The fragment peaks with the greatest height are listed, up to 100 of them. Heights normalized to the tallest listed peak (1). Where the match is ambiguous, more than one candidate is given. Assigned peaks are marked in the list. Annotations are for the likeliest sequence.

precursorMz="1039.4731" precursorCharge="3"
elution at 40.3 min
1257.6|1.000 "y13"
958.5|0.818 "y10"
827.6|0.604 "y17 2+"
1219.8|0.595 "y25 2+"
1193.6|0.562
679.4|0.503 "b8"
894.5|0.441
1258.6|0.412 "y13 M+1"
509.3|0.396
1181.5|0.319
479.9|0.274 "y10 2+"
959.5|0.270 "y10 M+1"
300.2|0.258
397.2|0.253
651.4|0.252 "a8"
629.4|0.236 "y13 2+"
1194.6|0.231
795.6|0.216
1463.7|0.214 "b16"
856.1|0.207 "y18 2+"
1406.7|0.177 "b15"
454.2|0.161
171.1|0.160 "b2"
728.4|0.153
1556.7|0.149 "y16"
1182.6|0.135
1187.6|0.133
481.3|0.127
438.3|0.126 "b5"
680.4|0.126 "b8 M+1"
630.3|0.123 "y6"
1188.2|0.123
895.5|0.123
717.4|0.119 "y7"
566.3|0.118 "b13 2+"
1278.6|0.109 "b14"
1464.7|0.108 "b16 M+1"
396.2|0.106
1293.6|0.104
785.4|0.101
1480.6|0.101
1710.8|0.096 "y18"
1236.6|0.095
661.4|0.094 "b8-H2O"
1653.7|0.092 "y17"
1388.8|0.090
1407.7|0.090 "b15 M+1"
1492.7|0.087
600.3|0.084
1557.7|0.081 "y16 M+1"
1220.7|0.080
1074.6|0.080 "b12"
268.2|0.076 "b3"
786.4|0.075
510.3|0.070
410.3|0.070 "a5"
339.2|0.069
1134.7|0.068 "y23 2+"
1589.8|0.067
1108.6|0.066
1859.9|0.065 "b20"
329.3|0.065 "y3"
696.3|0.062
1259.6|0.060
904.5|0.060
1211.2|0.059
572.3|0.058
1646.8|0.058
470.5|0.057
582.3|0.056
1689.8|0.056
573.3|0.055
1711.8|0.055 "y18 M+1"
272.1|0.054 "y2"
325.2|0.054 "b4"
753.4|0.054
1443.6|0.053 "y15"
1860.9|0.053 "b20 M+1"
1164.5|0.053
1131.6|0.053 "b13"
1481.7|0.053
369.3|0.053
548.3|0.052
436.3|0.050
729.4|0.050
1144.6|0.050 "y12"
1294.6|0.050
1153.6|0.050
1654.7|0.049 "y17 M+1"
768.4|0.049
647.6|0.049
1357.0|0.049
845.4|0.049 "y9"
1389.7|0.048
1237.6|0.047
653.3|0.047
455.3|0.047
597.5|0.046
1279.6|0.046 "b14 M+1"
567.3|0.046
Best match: GLPGP(+15.99)P(+15.99)GAP(+15.99)GPQGFQGPP(+15.99)GEP(+15.99)GEP(+15.99)GASGPM(+15.99)GPR
How sure: tentative, 40%
Alternative assignments: GLP(+15.99)GPP(+15.99)GAP(+15.99)GPQGFQGPP(+15.99)GEP(+15.99)GEP(+15.99)GASGPM(+15.99)GPR [speculative, 25%]; GLP(+15.99)GP(+15.99)PGAP(+15.99)GPQGFQGPP(+15.99)GEP(+15.99)GEP(+15.99)GASGPM(+15.99)GPR [speculative, 5%]
Too few site-determining ions to place the modification firmly.

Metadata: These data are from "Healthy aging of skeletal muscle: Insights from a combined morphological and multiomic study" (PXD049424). This sample is of Homo sapiens origin. The sample: material: skeletal muscle biopsy; clinical group: healthy (no neuromuscular disorder); extract: whole tissue protein lysate, tryptic digest. The protease used was trypsin. Mass spectrometer: Orbitrap Fusion Lumos. Fragmentation method: HCD. MS2 resolution: low (0.5 m/z tolerance).